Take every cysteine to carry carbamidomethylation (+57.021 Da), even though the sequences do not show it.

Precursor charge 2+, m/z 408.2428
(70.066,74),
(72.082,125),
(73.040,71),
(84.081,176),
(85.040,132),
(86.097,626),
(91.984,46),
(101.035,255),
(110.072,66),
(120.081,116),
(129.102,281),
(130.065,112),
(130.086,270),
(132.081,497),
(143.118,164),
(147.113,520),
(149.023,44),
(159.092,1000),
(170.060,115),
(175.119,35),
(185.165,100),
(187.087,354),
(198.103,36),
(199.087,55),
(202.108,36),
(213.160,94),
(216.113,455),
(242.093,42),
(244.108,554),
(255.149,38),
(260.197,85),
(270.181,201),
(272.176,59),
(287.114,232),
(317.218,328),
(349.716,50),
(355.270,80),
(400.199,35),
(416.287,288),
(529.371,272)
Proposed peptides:
* [Carbamyl]-GWLVGIK, 85%
Modified residues: carbamylation on the N-terminus
Elemental formula: C39H62N10O9
Theoretical neutral mass: 814.4701 Da
Bonds covered: 6 of 6
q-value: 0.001
Order taken from the database: none
Explained peaks: 72.082 -> V immonium; 73.040 -> a1; 84.081 -> K-17 immonium; 86.097 -> L/I immonium; 101.035 -> b1; 129.102 -> y1-18; 130.086 -> y1-17; 147.113 -> y1; 159.092 -> W immonium; 185.165 -> int LV-28; 213.160 -> int LV; 260.197 -> y2; 270.181 -> int LVG; 287.114 -> b2; 317.218 -> y3; 349.716 -> y6-17^2; 400.199 -> b3; 416.287 -> y4; 529.371 -> y5

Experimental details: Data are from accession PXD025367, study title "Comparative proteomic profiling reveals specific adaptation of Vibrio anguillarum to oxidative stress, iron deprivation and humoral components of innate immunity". Conditions of this sample: organism: Vibrio anguillarum. The proteins had been digested by trypsin. These are HCD spectra acquired on Q Exactive.